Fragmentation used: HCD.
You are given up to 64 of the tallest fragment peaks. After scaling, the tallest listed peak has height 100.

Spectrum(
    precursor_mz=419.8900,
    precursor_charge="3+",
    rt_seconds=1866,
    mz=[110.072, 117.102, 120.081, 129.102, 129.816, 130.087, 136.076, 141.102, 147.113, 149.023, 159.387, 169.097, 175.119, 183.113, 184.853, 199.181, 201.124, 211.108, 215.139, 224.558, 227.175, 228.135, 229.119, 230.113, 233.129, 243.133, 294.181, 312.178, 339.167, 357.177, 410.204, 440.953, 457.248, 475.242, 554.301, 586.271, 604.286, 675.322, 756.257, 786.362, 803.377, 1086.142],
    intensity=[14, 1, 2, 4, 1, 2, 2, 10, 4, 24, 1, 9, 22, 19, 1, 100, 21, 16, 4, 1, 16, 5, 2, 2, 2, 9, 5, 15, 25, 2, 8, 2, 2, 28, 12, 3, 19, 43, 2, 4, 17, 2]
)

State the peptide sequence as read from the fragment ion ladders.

Precursor m/z 419.8900 at 3+ works out to 1256.648 Da neutral mass.

Reading the y ions from the C-terminus, with water plus a proton (19.018) as the start:
y1 175.119: +156.101 = R
y2 312.178: +137.059 = H
y3 475.242: +163.064 = Y
y4 604.286: +129.044 = E
y5 675.322: +71.036 = A
y6 803.377: +128.055 = Q
The gap from the last y ion to the whole peptide (MH+) is 454.28, which corresponds to a stretch that the mass alone does not identify

Reading, N- to C-terminus: [454.28]QAEYHR (unresolved stretches are given as masses).

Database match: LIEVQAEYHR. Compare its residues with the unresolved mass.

454.28: LIEV, 454.279 by calculation
The whole peptide comes to 1256.651 Da, against 1256.648 measured.

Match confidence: 0.99
Peak assignments: 110.072 [Imm-H] | 136.076 [Imm-Y] | 175.119 [y1+] | 199.181 [a2+] | 201.124 [EV-CO internal] | 211.108 [EV-H2O internal] | 215.139 [IE-CO internal] | 227.175 [b2+] | 228.135 [VQ internal] | 229.119 [EV internal] | 243.133 [IE internal] | 312.178 [y2+] | 339.167 [EVQ-H2O internal] | 357.177 [EVQ internal] | 475.242 [y3+] | 586.271 [y4-H2O+] | 604.286 [y4+] | 675.322 [y5+] | 803.377 [y6+]